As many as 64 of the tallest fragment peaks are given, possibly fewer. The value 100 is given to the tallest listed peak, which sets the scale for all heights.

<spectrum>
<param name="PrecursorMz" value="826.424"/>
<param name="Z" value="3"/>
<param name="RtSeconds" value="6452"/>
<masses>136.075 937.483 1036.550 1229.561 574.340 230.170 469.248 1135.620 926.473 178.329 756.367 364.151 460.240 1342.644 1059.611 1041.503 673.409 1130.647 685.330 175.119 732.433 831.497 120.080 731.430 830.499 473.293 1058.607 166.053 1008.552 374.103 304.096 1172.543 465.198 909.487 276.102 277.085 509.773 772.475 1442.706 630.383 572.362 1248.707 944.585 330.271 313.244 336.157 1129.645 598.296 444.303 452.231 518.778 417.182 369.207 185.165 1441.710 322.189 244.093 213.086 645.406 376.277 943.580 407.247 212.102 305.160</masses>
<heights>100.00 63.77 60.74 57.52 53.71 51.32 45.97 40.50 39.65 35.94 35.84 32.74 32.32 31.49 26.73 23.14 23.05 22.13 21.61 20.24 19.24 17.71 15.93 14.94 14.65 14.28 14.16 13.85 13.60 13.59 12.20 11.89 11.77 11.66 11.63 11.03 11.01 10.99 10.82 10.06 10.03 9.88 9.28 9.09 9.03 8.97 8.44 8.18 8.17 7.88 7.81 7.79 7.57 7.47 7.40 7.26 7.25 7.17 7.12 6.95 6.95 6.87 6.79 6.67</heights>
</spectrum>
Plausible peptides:
  (+229.16)-AGYTDK(+72.02)VVIGMDVAASEFFR (moderate, 75%)
Annotated peaks: 120.080 = F immonium | 136.075 = Y immonium | 175.119 = y_1 | 230.170 = cleaved tag | 304.096 = internal GMD | 305.160 = y_2-17 | 322.189 = y_2 | 364.151 = internal SEF | 417.182 = internal IGMD | 452.231 = y_3-17 | 460.240 = b_6-18(2+) | 509.773 = b_7-18(2+) | 518.778 = b_7(2+) | 598.296 = y_4 | 685.330 = y_5 | 756.367 = y_6 | 909.487 = a_6 | 926.473 = y_8 | 937.483 = b_6 | 1008.552 = a_7 | 1036.550 = b_7 | 1041.503 = y_9 | 1135.620 = b_8 | 1172.543 = y_10 | 1229.561 = y_11 | 1248.707 = b_9 | 1342.644 = y_12 | 1441.710 = y_13 | 1442.706 = y_13+i

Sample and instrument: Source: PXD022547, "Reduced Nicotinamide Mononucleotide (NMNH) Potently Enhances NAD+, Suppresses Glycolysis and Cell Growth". The sample was sourced from Homo sapiens. Digest: trypsin. Tandem mass spectra were obtained on Orbitrap Fusion Lumos by means of HCD fragmentation.